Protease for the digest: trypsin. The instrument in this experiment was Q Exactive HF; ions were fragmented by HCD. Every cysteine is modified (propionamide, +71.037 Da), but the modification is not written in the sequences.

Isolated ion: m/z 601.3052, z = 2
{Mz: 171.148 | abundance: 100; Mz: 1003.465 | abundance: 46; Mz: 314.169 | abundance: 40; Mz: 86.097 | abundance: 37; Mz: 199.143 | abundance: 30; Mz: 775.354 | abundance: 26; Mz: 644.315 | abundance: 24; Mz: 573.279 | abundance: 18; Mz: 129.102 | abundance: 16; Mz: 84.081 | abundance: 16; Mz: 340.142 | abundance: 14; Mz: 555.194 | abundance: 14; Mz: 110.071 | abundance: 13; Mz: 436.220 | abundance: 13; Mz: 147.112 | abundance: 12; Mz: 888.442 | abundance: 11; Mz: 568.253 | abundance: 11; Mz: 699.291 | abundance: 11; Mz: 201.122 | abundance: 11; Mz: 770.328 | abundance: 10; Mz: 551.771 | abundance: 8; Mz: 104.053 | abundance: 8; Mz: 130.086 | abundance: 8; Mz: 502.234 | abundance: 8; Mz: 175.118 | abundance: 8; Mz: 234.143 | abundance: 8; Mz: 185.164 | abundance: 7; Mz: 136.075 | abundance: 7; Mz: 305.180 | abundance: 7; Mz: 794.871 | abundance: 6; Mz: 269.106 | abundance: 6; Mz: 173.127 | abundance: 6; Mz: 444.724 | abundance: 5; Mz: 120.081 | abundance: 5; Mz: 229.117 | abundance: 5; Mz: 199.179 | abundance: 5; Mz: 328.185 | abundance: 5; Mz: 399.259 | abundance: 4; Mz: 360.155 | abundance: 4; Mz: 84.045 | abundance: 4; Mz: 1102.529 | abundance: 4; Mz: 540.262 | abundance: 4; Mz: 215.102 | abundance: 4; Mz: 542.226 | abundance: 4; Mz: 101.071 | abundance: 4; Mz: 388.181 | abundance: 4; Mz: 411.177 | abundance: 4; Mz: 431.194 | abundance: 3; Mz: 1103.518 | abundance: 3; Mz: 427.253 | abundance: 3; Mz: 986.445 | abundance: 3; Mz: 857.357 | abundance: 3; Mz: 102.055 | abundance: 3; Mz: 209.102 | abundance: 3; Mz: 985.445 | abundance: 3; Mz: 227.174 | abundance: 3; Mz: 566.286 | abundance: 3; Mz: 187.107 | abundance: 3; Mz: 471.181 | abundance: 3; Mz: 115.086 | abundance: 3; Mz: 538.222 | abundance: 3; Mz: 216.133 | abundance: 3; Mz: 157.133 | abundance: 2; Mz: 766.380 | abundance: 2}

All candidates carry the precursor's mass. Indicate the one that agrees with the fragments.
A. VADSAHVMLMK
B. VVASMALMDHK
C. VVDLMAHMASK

Candidate C, VVDLMAHMASK.

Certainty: 99%
Labelled peaks: 171.148 [a2], 1003.465 [y9], 314.169 [b3], 86.097 [imm L/I], 199.143 [b2], 775.354 [y7], 644.315 [y6], 573.279 [y5], 129.102 [y1-H2O], 84.081 [imm K-NH3], 340.142 [int. MAH], 110.071 [imm H], 436.220 [y4], 147.112 [y1], 888.442 [y8], 201.122 [int. DL-CO], 551.771 [y10++], 104.053 [imm M], 130.086 [y1-NH3], 502.234 [y9++], 234.143 [y2], 305.180 [y3], 269.106 [int. HM], 444.724 [y8++], 229.117 [int. DL], 328.185 [int. VDL], 399.259 [a4], 360.155 [int. DLM], 1102.529 [y10], 215.102 [int. VD], 388.181 [y7++], 411.177 [int. AHMA], 431.194 [int. DLMA], 427.253 [b4], 986.445 [y9-NH3], 209.102 [int. AH], 985.445 [y9-H2O], 187.107 [int. VD-CO], 471.181 [int. MAHM], 216.133 [y2-H2O], 766.380 [b7]